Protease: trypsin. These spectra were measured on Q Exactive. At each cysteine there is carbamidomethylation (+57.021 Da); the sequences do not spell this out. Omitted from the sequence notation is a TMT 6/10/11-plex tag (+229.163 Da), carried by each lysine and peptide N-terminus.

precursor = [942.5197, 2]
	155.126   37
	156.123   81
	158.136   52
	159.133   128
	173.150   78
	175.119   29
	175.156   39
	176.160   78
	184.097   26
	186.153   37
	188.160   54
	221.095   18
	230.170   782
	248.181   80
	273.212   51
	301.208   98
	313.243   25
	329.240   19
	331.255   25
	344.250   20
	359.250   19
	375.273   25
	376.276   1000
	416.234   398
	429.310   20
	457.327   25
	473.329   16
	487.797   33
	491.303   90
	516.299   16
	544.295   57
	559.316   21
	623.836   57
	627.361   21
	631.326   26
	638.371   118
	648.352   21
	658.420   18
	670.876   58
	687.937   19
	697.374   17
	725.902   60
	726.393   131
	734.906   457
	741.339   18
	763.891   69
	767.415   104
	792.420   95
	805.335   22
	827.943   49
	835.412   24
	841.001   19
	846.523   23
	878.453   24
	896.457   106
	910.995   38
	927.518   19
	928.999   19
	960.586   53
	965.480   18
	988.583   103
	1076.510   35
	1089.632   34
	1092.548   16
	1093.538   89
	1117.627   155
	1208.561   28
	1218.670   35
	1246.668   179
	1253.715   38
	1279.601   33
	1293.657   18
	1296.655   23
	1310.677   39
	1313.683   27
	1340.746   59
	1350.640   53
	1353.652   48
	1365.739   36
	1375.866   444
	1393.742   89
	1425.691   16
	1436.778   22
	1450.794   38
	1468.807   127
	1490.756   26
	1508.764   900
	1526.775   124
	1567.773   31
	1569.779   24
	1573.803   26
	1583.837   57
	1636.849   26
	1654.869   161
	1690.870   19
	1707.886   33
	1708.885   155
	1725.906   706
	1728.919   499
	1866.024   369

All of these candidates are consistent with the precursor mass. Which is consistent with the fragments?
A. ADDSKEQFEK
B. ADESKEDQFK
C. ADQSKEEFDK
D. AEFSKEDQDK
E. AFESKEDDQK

Select C (ADQSKEEFDK).

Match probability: 99%
Fragment assignments: 376.276 is y1+; 491.303 is y2+; 638.371 is y3+; 767.415 is y4+; 896.457 is y5+; 1253.715 is y6+; 627.361 is y6++; 1340.746 is y7+; 670.876 is y7++; 1468.807 is y8+; 734.906 is y8++; 1583.837 is y9+; 792.420 is y9++; 301.208 is b1+; 416.234 is b2+; 544.295 is b3+; 631.326 is b4+; 988.583 is b5+; 1117.627 is b6+; 559.316 is b6++; 1246.668 is b7+; 623.836 is b7++; 1393.742 is b8+; 697.374 is b8++; 1508.764 is b9+; 359.250 is y1-NH3+; 878.453 is y5-H2O+; 1450.794 is y8-H2O+; 725.902 is y8-H2O++; 726.393 is y8-NH3++; 1490.756 is b9-H2O+; 273.212 is a1+; 516.299 is a3+; 960.586 is a5+; 1089.632 is a6+; 1218.670 is a7+; 1365.739 is a8+; 230.170 is whole tag